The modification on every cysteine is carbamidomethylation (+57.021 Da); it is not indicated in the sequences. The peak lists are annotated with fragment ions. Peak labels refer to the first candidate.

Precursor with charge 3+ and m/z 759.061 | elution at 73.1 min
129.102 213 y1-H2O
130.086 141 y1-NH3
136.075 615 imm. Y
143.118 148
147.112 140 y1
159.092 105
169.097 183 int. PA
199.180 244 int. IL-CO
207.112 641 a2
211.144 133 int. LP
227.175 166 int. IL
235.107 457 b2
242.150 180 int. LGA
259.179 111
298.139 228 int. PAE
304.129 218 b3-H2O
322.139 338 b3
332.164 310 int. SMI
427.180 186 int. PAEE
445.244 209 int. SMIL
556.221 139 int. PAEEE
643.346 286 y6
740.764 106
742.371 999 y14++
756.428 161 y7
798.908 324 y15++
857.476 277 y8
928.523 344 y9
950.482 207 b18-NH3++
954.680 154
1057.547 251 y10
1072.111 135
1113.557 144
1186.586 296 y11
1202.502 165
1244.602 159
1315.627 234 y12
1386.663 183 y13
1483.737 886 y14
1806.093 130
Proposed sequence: AYSMILLPAEEEATLGARPDK
Confidence: 0.99
Mods: none
Molecular formula: C100H163N25O33S
Calculated monoisotopic mass: 2274.1566 Da
Share of listed intensity explained: 87%
Backbone bonds with an ion: 13 of 20
Residues whose order the peaks leave open: A1-Y2, M4-L6, G16-D20

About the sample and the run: Origin (species): Homo sapiens. Sample conditions: clinical group: histologically normal; time: adult; material: B cells; extract: basic reversed-phase peptide fractionation; method: basic reversed-phase fractionation, LTQ Orbitrap Elite; fraction: 15. Proteins were subjected to digestion with trypsin. Fragmented by HCD.